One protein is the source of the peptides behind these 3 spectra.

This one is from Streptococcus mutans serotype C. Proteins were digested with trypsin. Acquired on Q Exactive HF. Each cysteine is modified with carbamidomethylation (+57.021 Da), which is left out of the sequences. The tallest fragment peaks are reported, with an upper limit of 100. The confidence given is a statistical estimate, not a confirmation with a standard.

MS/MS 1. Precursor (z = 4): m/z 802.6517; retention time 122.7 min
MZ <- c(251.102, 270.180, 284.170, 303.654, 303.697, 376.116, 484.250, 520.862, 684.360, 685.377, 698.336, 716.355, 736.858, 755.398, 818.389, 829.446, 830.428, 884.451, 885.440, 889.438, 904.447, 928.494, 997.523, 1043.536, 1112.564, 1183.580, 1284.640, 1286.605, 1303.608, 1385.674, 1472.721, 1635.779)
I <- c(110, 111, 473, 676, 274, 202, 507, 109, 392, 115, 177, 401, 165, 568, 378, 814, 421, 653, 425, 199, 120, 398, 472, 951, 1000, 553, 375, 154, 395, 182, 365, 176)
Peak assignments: y10 at 1112.564, b10 at 1043.536, b8 at 829.446, y8 at 884.451, y7 at 755.398, y11 at 1183.580, y4 at 484.250, y2 at 284.170, y9 at 997.523, b7 at 716.355, b9 at 928.494, b12 at 1303.608, y6 at 684.360, y15²⁺ at 818.389, y12 at 1284.640, y14 at 1472.721, int(DME) at 376.116, y13 at 1385.674, b7-H2O at 698.336, y15 at 1635.779, y14²⁺ at 736.858, b12-NH3 at 1286.605, int(VGI) at 270.180, int(YS) at 251.102
Possible sequences:
- KNLTDGSIVDMEVGIYSTTADIEASIAEHK (prob. 0.99)

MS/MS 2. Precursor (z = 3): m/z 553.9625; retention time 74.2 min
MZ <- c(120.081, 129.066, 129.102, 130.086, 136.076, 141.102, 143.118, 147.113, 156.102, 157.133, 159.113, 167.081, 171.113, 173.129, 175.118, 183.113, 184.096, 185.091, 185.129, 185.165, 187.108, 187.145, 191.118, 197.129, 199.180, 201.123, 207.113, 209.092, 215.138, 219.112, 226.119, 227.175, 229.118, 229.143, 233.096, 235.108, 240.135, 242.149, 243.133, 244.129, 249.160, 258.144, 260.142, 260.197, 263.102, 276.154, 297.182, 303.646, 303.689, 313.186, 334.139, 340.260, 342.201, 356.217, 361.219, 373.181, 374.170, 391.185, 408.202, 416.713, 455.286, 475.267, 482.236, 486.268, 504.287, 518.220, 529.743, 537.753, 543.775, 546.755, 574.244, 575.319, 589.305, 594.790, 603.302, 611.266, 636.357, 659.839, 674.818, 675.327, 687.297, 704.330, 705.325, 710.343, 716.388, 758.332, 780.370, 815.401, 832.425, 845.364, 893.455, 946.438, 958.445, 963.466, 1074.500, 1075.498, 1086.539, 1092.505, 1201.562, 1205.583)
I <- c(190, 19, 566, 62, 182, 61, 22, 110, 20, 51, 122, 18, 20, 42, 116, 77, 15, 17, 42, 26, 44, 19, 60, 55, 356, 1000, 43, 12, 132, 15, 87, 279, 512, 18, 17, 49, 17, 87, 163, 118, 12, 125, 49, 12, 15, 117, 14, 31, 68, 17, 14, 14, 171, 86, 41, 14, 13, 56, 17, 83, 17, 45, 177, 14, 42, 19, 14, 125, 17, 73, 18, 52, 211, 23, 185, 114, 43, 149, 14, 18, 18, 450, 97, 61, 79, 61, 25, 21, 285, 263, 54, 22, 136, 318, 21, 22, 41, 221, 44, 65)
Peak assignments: a2 at 201.123, b2 at 229.118, y6 at 704.330, int(LL-CO) at 199.180, y8 at 963.466, y7 at 832.425, int(LL) at 227.175, y9 at 1092.505, y5 at 589.305, y10²⁺ at 603.302, y8²⁺ at 482.236, b3 at 342.201, int(LE) at 243.133, y11²⁺ at 659.839, int(LE-CO) at 215.138, y9-H2O²⁺ at 537.753, int(SV-CO) at 159.113, int(KD) at 244.129, y1 at 175.118, int(LLE) at 356.217, y7²⁺ at 416.713, y12²⁺ at 716.388, y9²⁺ at 546.755, y10 at 1205.583, int(MK) at 260.142, y4 at 475.267, int(SV) at 187.108, y3 at 361.219, y10-NH3²⁺ at 594.790, y8-NH3 at 946.438, y9-H2O+i at 1075.498, y9-H2O at 1074.500, y7-NH3 at 815.401, y6-NH3 at 687.297, y7-NH3²⁺ at 408.202, b4 at 455.286, int(LLL) at 340.260
Possible sequences:
- DLLLLEMKDNNSVR (prob. 0.99)

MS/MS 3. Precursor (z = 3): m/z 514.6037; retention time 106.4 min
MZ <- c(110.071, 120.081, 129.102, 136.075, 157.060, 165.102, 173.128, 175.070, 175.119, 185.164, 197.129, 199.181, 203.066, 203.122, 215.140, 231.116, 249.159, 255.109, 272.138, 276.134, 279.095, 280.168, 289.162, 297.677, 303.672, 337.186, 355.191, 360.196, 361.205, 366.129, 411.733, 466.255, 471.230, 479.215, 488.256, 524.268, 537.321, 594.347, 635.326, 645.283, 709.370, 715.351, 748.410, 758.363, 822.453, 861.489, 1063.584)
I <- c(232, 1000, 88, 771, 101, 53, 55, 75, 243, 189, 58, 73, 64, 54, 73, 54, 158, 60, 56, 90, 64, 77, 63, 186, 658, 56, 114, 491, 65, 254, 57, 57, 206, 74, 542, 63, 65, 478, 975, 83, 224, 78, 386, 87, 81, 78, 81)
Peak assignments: immonium F at 120.081, y5 at 635.326, immonium Y at 136.075, y4 at 488.256, y3 at 360.196, y6 at 748.410, b3 at 366.129, y1 at 175.119, y4-NH3 at 471.230, int(FQ) at 276.134, y9 at 1063.584, y7 at 861.489, a2 at 175.070, b4 at 479.215, int(LT) at 215.140, b2 at 203.066, int(DY) at 279.095, y2 at 289.162, int(LT-H2O) at 197.129, y2-NH3 at 272.138
Possible sequences:
- SDYLTTLLFQANR (prob. 0.99)
Apparently also in the isolation window: EGLMTTIHAYTGDQMVLDGPHRK, 5+, precursor 514.85. Ions: y4 at 537.321, y5 at 594.347, y6 at 709.370, y7 at 822.453

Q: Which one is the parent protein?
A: Cell division protein DivIB (divIB, A0AAX1K0R0).

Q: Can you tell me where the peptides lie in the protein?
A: SDYLTTLLFQANR (153-165), DLLLLEMKDNNSVR (273-286), KNLTDGSIVDMEVGIYSTTADIEASIAEHK (304-333).

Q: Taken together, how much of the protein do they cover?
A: 57 out of 374 residues (15%).